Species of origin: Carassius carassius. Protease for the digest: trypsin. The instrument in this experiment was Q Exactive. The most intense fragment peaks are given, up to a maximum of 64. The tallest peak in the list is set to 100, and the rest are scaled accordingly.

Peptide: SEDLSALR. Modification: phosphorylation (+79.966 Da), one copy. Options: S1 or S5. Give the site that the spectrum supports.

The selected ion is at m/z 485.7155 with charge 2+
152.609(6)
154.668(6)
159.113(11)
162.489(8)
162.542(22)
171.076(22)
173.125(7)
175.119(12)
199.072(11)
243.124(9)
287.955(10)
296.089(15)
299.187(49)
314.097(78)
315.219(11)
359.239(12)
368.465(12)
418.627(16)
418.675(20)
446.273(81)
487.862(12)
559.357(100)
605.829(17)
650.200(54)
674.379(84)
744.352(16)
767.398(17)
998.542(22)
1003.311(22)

Checked against y4 at 446.273, y5 at 559.357 and y6 at 674.379: S1 fits, no fit for S5. The site is S1, and the peptide is written S(ph)EDLSALR.

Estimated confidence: high
Ion assignments:
* 559.36 = y5
* 674.38 = y6
* 446.27 = y4
* 314.10 = b3-H3PO4
* 175.12 = y1
* 359.24 = y3
* 199.07 = b2-H3PO4